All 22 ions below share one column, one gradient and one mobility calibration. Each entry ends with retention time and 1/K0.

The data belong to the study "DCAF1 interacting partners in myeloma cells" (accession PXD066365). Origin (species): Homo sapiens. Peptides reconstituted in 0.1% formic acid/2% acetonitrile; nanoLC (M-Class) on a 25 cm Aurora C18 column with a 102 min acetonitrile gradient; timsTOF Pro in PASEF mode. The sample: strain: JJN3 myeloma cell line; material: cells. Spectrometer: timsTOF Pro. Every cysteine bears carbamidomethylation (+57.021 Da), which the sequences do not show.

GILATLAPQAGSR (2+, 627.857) RT 70.1 min; 1/K0 = 0.906
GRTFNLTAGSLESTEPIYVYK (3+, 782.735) RT 88.7 min; 1/K0 = 0.929
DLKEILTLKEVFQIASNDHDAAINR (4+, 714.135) RT 102.0 min; 1/K0 = 0.933
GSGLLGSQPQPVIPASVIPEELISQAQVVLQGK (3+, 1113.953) RT 118.7 min; 1/K0 = 1.150
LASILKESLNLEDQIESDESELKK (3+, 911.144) RT 98.3 min; 1/K0 = 1.074
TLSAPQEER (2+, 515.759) RT 33.6 min; 1/K0 = 0.809
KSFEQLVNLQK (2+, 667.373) RT 62.1 min; 1/K0 = 0.972
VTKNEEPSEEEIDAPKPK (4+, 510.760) RT 39.3 min; 1/K0 = 0.826
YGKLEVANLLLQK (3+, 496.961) RT 82.5 min; 1/K0 = 0.792
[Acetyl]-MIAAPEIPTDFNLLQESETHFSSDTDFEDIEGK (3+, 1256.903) RT 114.2 min; 1/K0 = 1.333
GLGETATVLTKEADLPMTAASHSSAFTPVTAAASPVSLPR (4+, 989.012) RT 99.8 min; 1/K0 = 1.212
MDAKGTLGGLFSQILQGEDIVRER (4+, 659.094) RT 106.9 min; 1/K0 = 0.906
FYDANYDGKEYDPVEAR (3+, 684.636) RT 65.6 min; 1/K0 = 0.880
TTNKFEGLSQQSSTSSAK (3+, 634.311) RT 38.1 min; 1/K0 = 0.814
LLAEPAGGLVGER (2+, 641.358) RT 66.7 min; 1/K0 = 0.925
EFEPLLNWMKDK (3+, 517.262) RT 94.4 min; 1/K0 = 0.813
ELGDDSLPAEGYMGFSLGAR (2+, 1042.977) RT 99.1 min; 1/K0 = 1.132
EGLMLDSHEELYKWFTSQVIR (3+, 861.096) RT 105.9 min; 1/K0 = 1.053
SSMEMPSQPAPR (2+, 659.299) RT 46.8 min; 1/K0 = 0.904
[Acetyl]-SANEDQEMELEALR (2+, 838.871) RT 85.7 min; 1/K0 = 1.044
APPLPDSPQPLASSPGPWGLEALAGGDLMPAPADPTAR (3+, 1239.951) RT 111.1 min; 1/K0 = 1.165
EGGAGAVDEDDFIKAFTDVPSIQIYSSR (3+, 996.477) RT 108.1 min; 1/K0 = 1.036